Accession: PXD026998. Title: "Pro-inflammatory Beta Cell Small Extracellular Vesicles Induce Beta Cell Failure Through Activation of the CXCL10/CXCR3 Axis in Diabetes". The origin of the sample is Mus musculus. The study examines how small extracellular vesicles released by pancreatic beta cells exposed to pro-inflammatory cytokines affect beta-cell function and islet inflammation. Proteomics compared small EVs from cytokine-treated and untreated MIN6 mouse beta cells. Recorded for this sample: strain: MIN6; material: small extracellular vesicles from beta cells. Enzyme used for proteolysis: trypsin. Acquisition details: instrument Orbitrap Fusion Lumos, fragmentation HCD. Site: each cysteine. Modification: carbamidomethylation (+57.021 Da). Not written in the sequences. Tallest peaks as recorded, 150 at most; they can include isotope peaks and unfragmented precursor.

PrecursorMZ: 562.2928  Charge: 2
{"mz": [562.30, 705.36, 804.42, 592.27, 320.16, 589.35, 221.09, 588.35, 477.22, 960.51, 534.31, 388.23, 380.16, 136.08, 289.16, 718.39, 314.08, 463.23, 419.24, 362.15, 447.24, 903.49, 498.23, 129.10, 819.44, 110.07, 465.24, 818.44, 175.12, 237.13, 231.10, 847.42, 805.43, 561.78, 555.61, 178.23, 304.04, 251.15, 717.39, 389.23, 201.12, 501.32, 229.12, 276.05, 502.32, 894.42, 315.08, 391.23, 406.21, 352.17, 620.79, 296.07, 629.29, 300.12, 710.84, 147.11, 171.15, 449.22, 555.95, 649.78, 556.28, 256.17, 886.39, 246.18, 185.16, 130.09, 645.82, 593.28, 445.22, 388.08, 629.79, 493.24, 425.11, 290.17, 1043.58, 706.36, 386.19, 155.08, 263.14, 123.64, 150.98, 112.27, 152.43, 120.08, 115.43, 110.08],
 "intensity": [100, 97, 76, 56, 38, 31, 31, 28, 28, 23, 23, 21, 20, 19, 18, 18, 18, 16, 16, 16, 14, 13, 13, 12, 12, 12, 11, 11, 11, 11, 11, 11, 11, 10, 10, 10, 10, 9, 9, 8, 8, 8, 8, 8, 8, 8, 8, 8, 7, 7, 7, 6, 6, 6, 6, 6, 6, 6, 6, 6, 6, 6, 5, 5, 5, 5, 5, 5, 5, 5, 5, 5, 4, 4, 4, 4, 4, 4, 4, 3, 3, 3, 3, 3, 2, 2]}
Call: YGVVLDAGSSR
Est. probability: 99%
Other candidates: -
Calculated monoisotopic mass: 1122.5669 Da
Share of listed intensity explained: 34%
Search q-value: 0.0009
Protein match: Ectonucleoside triphosphate diphosphohydrolase 3 (Entpd3, Q8BFW6)
Protein's organism: Mus musculus
Neutral mass: 1122.571 Da
Order not shown by the fragments: D6-A7, G8-S10
Ion assignments:
- 136.08: imm(Y)
- 175.12: y1
- 221.09: b2
- 256.17: internal GVV
- 320.16: b3
- 406.21: y4
- 592.27: y6
- 593.28: y6 isotope
- 705.36: y7
- 706.36: y7 isotope
- 804.42: y8
- 805.43: y8 isotope
- 903.49: y9
- 960.51: y10